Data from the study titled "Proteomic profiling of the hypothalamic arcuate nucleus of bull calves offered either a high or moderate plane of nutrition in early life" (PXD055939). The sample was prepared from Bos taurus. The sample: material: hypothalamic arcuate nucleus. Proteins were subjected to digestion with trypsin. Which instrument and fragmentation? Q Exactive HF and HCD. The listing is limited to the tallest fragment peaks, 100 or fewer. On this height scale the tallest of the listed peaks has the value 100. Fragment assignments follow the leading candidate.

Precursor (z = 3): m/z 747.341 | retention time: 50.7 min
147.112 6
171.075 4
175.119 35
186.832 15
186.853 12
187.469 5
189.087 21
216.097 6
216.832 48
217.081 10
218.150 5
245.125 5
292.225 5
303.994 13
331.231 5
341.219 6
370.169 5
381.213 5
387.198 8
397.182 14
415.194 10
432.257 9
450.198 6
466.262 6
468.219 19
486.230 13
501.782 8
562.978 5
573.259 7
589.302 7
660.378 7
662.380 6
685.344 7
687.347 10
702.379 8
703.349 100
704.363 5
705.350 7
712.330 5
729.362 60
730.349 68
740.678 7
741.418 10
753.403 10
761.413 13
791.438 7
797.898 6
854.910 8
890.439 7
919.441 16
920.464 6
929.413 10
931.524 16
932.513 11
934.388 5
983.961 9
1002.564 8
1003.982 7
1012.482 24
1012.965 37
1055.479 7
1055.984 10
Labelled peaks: y1 +K at 147.112 | y2 +A at 218.150 | y3 +L at 331.231 | y6 +SPF at 662.380 | y7 +E at 791.438 | y14++ at 797.898 | y15++ +N at 854.910 | y16++ +E at 919.441 | y17++ +E at 983.961 | y18++ +G at 1012.482 | b2 +DT at 217.081 | a2 at 189.087
Possible sequences: {"DTGEENARVETSC(+57.02)ESPFLAK": "90%"}
Bond coverage: 10 of 19 | Species: Bos taurus | Stretches of unproven order: D1-T2, A7-C13, S15-F17